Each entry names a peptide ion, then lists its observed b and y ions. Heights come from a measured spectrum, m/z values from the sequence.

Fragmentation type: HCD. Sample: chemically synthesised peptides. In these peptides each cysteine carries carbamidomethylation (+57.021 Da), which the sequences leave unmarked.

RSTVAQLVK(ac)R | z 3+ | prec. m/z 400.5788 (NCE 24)
175.119	0.110 [y1],
222.632	0.010 [b4^2],
222.650	0.100 [y3^2],
244.140	0.020 [b2],
258.150	0.180 [b5^2],
279.192	0.100 [y4^2],
322.180	0.060 [b6^2],
343.221	0.020 [y5^2],
345.188	0.200 [b3],
345.224	0.330 [y2],
378.722	0.030 [b7^2],
444.257	0.500 [b4],
444.293	0.680 [y3],
515.294	0.730 [b5],
557.377	1.000 [y4],
643.352	0.690 [b6],
685.436	0.250 [y5],
756.436	0.150 [b7]

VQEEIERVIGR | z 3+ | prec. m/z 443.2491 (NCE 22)
228.134	0.160 [b2],
300.701	0.010 [y5^2],
357.177	0.010 [b3],
365.222	0.020 [y6^2],
421.764	0.030 [y7^2],
442.727	0.010 [b7^2],
486.285	0.080 [y8^2],
550.807	1.000 [y9^2],
614.836	0.400 [y10^2]

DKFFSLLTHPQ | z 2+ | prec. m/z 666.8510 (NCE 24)
147.076	0.220 [y1],
244.129	1.000 [y2],
381.188	0.110 [y3],
391.198	0.280 [b3],
482.236	0.130 [y4],
538.266	0.160 [b4],
595.320	0.140 [y5],
609.338	0.170 [y10^2],
708.404	0.130 [y6],
738.382	0.080 [b6],
795.436	0.450 [y7],
942.504	0.500 [y8],
952.514	0.110 [b8],
1089.573	0.910 [y9]

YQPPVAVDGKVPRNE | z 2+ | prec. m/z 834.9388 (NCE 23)
292.129	0.080 [b2],
515.257	0.030 [y4],
689.378	1.000 [y13^2],
799.442	0.020 [y7],
914.469	0.010 [y8],
1084.575	0.010 [y10],
1154.620	0.010 [b11],
1280.696	0.020 [y12],
1377.749	0.060 [y13]

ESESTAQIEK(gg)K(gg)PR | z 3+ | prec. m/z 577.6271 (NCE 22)
217.082	0.100 [b2],
257.658	0.020 [y3^2],
272.172	0.250 [y2],
346.124	0.020 [b3],
378.727	0.130 [y4^2],
443.249	0.180 [y5^2],
499.791	0.290 [y6^2],
514.310	0.090 [y3],
563.820	0.240 [y7^2],
599.339	0.840 [y8^2],
649.862	0.680 [y9^2],
693.378	1.000 [y10^2],
730.355	0.010 [b11^2],
733.300	0.010 [b7],
756.448	0.040 [y4],
757.900	0.340 [y11^2],
801.416	0.100 [y12^2],
885.490	0.060 [y5],
998.574	0.030 [y6]

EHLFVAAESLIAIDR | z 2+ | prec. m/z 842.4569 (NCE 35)
175.119	0.310 [y1],
267.109	1.000 [b2],
290.146	0.040 [y2],
380.193	0.840 [b3],
403.230	0.030 [y3],
474.267	0.070 [y4],
527.261	0.170 [b4],
587.351	0.050 [y5],
626.330	0.070 [b5],
697.367	0.050 [b6],
700.435	0.030 [y6],
768.404	0.020 [b7],
777.936	0.010 [y14^2],
787.467	0.150 [y7],
916.510	0.120 [y8],
987.547	0.260 [y9],
1058.584	0.620 [y10],
1157.652	0.400 [y11],
1304.721	0.510 [y12],
1417.805	0.300 [y13]

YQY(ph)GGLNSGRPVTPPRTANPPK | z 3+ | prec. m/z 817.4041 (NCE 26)
147.113	0.040 [y1],
244.166	0.080 [y2],
292.129	0.540 [b2],
341.218	0.460 [y3],
489.280	0.290 [y9^2],
535.159	0.240 [b3],
539.804	0.060 [y10^2],
588.745	0.070 [b10^2],
592.180	0.060 [b4],
637.864	0.260 [y12^2],
649.202	0.030 [b5],
686.806	0.040 [b12^2],
715.915	0.020 [y13^2],
737.330	0.060 [b13^2],
744.426	0.120 [y14^2],
762.286	0.040 [b6],
787.942	0.170 [y15^2],
844.963	0.230 [y16^2],
876.329	0.030 [b7],
901.505	0.100 [y17^2],
930.016	0.140 [y18^2],
958.527	0.520 [y19^2],
977.553	0.100 [y9],
998.475	0.030 [b18^2],
1055.497	0.660 [b19^2],
1078.600	0.050 [y10],
1080.042	1.000 [y20^2],
1104.023	0.050 [b20^2],
1176.483	0.080 [b10],
1274.722	0.050 [y12],
1372.604	0.030 [b12]